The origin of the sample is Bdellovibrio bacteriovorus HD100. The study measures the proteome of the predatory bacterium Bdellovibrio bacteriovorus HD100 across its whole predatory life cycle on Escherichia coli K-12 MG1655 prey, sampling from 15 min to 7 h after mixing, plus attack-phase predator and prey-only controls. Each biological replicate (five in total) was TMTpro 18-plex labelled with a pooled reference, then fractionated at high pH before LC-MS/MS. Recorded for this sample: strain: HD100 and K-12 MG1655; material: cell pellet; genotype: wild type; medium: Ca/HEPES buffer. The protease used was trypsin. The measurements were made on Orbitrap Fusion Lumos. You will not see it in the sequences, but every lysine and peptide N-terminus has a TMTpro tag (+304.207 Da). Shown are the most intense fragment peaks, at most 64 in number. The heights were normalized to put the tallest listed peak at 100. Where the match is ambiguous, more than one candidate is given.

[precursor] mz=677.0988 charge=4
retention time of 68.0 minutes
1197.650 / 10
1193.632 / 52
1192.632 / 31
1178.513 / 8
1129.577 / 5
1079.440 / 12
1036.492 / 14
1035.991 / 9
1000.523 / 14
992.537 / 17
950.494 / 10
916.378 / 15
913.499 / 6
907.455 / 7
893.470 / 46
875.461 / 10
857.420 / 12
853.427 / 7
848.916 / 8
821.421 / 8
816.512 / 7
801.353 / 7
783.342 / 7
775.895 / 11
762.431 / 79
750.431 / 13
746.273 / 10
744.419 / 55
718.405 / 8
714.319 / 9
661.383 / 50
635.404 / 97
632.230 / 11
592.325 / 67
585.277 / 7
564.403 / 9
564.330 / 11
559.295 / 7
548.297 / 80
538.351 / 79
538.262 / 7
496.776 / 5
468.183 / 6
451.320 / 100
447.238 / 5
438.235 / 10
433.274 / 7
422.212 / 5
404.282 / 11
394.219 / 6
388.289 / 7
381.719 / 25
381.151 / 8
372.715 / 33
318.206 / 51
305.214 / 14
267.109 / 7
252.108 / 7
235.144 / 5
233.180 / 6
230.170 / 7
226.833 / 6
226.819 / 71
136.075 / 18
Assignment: GADITMVYGINHESYDPSK (confidence 0.65) or GADLTMVYGINHESYDPSK (confidence 0.35)
Neutral mass: 2704.366 Da
Identified fragments, assuming the first:
  451.320 y1
  635.404 y3
  548.297 b3
  762.431 b5
  538.351 y2
  744.419 b5-H2O
  318.206 y3++
  661.383 b4
  893.470 b6
  136.075 immonium Y
  992.537 b7
  1000.523 y6
  305.214 intact tag
  1036.492 b16++ isotope
  750.431 y4
  857.420 y12++
  775.895 y11++
  875.461 b6-H2O
  1035.991 b16++
  381.151 internal-NHE
  848.916 y12-NH3++
  853.427 b13++
  252.108 internal-NH
  433.274 b2
  267.109 internal-HE
  468.183 internal-NHES
  913.499 y5
  1129.577 y7
  422.212 internal-GINH